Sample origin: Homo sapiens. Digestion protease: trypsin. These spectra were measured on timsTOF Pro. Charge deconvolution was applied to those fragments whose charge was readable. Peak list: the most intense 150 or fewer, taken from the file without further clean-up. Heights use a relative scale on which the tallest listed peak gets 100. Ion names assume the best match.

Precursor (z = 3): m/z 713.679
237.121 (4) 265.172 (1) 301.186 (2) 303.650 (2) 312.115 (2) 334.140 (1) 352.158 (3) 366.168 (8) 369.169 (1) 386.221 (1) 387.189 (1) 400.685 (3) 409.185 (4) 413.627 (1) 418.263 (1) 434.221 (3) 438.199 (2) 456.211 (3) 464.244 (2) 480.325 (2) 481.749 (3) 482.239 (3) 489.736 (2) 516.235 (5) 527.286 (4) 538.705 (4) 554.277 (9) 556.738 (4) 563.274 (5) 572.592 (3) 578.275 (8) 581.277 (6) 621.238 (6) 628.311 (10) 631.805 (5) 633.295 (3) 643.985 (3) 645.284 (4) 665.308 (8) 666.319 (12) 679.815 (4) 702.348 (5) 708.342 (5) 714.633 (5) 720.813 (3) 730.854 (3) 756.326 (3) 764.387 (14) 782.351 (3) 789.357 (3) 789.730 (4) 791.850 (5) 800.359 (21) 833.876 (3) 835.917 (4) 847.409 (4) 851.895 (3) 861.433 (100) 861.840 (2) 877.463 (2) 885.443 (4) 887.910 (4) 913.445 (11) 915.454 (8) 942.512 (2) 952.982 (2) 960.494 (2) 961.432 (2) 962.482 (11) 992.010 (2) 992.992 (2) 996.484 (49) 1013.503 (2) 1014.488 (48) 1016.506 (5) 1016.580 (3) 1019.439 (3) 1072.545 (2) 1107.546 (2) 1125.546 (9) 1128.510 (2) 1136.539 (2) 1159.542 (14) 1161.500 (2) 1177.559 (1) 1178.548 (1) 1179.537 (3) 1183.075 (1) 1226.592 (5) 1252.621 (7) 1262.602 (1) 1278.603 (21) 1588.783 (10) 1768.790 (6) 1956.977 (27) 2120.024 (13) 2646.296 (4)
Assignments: 237.121 -> y4-H2O++, 352.158 -> b3+, 366.168 -> int. TYT, 387.189 -> int. N[Deamidated]GIT, 400.685 -> b7++, 481.749 -> y9++, 554.277 -> y10-H2O++, 563.274 -> y10++, 578.275 -> y5+, 628.311 -> b5+, 665.308 -> y6+, 679.815 -> b12-NH3++, 764.387 -> y7+, 782.351 -> b7-H2O+, 800.359 -> b7+, 861.433 -> y8+, 885.443 -> y16-H2O++, 913.445 -> b8+, 962.482 -> y9+, 996.484 -> b9-H2O+, 1014.488 -> b9+, 1107.546 -> y10-H2O+, 1125.546 -> y10+, 1159.542 -> b10-H2O+, 1177.559 -> b10+, 1226.592 -> y11+, 1278.603 -> b11+
Matches:
#1 HN[Deamidated]VYIN[Deamidated]GITYTPVSSTNEK (fairly confident)
Formula: C94H143N23O34
Theoretical neutral mass: 2138.0168 Da
Share of listed intensity explained: 59%
Cleavages seen: 10 of 18
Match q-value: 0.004
Taxon: Homo sapiens
Precursor neutral mass: 2138.015 Da
Residues whose order the peaks leave open: H1-V3, Y4-I5, N6-G7, S15-K19